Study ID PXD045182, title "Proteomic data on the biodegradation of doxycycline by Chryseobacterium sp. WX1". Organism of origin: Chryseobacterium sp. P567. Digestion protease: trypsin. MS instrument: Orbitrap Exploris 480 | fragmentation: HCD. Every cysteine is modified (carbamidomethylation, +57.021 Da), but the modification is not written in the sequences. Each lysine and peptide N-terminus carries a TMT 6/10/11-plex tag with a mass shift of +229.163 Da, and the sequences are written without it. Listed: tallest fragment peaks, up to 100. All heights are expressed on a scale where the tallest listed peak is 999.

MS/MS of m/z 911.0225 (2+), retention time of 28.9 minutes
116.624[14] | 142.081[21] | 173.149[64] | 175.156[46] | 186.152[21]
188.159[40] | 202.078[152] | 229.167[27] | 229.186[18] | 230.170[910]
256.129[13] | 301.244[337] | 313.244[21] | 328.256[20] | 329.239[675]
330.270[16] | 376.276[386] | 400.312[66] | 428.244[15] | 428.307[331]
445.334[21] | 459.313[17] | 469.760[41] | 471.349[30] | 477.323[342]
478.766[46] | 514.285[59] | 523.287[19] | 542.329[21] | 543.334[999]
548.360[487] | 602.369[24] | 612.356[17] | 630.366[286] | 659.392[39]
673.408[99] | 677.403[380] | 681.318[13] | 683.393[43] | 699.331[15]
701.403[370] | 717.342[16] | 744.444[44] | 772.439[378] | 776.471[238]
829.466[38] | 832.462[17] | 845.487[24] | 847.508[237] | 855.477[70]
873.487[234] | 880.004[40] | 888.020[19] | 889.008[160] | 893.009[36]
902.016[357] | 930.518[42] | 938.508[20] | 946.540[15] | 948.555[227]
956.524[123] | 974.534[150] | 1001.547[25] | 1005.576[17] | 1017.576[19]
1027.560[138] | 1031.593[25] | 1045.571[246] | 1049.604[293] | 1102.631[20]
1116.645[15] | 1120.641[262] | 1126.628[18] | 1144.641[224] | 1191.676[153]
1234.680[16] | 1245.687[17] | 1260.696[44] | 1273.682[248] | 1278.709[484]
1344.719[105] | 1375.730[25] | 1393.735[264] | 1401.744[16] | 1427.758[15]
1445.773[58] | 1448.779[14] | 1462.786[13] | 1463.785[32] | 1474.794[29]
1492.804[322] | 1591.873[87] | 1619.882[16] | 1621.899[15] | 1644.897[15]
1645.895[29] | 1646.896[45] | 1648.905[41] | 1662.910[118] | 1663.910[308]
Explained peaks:
376.276,y(1) +K
477.323,y(2) +T
548.360,y(3) +A
677.403,y(4) +E
776.471,y(5) +V
847.508,y(6) +A
948.555,y(7) +T
1049.604,y(8) +T
1120.641,y(9) +A
1191.676,y(10) +A
1278.709,y(11) +S
1393.735,y(12) +D
1492.804,y(13) +V
329.239,b(1) +V
428.307,b(2) +V
543.334,b(3) +D
630.366,b(4) +S
701.403,b(5) +A
772.439,b(6) +A
873.487,b(7) +T
974.534,b(8) +T
1045.571,b(9) +A
1144.641,b(10) +V
1273.682,b(11) +E
1344.719,b(12) +A
1445.773,b(13) +T
459.313,y(2)-H2O
659.392,y(4)-H2O
1031.593,y(8)-H2O
1102.631,y(9)-H2O
1260.696,y(11)-H2O
1375.730,y(12)-H2O
1474.794,y(13)-H2O
612.356,b(4)-H2O
683.393,b(5)-H2O
855.477,b(7)-H2O
956.524,b(8)-H2O
1027.560,b(9)-H2O
1126.628,b(10)-H2O
1427.758,b(13)-H2O
301.244,a(1)
400.312,a(2)
602.369,a(4)
673.408,a(5)
744.444,a(6)
845.487,a(7)
946.540,a(8)
1017.576,a(9)
1116.645,a(10)
1245.687,a(11)
902.016,parent-H2O 2+
230.170,cleaved tag
First choice: VVDSAATTAVEATK, probability 0.99
PTMs: only the fixed ones; Chemical formula: C73[13C]8H139N17[15N]2O27; Calculated mass: 1820.0297 Da; Error: +0.4 ppm; Explained intensity: 85%; Bond coverage: 13 of 13; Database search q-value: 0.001; Source protein: Uncharacterized protein (EU348_12455, A0A411DNT3); Order not fixed by the main ion series: none